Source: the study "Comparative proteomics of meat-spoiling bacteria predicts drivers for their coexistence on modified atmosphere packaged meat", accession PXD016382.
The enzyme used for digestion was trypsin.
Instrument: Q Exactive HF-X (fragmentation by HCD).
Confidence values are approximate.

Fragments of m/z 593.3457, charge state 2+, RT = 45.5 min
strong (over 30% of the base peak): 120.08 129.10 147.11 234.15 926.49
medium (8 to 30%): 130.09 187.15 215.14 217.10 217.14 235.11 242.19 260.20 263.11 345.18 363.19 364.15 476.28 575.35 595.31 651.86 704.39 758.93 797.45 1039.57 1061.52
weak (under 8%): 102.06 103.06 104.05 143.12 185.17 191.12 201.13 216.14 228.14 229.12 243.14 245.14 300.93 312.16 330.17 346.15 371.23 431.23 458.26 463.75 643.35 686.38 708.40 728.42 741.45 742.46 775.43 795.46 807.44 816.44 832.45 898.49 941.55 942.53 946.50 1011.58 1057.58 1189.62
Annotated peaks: 147.11 -> y1 +K, 260.20 -> y2 +L, 941.55 -> y8, 245.14 -> b2 +ML, 458.26 -> b4 +GR, 797.45 -> b7 +PLE, 926.49 -> b8 +E, 463.75 -> b8++, 1039.57 -> b9 +L, 129.10 -> y1-H2O, 130.09 -> y1-NH3, 242.19 -> y2-H2O, 371.23 -> y3-H2O, 217.14 -> a2, 898.49 -> a8, 1011.58 -> a9, 102.06 -> imm E, 104.05 -> imm M
Top hit: MLGRPLEELK (99%)
Elemental formula: C52H92N14O15S; Cleavages seen: 5 of 9; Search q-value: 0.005; Measured neutral mass: 1184.677 Da; Termini: one end was not made by the enzyme